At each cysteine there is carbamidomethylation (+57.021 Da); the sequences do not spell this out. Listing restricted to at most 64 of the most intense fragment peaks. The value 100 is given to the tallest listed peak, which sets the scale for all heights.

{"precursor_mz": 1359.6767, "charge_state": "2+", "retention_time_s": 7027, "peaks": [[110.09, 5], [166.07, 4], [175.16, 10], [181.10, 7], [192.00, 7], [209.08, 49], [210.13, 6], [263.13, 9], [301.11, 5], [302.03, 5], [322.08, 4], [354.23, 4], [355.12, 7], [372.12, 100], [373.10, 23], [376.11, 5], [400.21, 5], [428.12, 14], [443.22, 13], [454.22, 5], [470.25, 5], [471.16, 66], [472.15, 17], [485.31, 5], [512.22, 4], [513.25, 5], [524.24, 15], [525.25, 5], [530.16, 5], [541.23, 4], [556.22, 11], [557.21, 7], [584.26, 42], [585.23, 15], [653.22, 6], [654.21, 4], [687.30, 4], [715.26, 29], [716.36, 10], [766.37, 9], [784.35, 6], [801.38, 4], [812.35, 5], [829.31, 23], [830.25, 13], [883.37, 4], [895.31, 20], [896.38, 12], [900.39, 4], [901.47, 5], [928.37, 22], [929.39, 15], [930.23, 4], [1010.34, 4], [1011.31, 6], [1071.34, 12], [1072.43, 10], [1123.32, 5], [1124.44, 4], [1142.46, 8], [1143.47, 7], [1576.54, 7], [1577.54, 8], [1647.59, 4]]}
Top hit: AHYVLMNVE[Methyl]APQEVIDELETTFR
P(correct): 90%
Precursor error: +0.7 ppm
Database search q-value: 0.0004
What each peak is: {"110.09": "immonium H", "175.16": "y1", "181.10": "a2", "192.00": "b2-NH3", "209.08": "b2", "322.08": "y2", "354.23": "b3-H2O", "355.12": "b3-NH3", "372.12": "b3", "373.10": "b3+i", "443.22": "a4", "471.16": "b4", "472.15": "b4+i", "524.24": "y4", "525.25": "y4+i", "556.22": "a5", "584.26": "b5", "585.23": "b5+i", "653.22": "y5", "687.30": "a6", "715.26": "b6", "716.36": "b6+i", "766.37": "y6", "801.38": "a7", "812.35": "b7-NH3", "829.31": "b7", "830.25": "b7+i", "895.31": "y7", "896.38": "y7+i", "900.39": "a8", "928.37": "b8", "929.39": "b8+i", "1010.34": "y8", "1071.34": "b9", "1142.46": "b10"}

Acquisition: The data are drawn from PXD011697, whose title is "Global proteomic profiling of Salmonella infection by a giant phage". Sample source (organism): Salmonella phage SPN3US. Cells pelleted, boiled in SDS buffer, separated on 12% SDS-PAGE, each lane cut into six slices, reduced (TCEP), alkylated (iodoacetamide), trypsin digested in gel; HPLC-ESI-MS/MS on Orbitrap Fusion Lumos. Conditions of this sample: material: cells; medium: M9CA medium with glucose. Proteolytic enzyme: trypsin. The instrument in this experiment was Orbitrap Fusion Lumos. The fragment scans are low resolution (about ±0.5 m/z).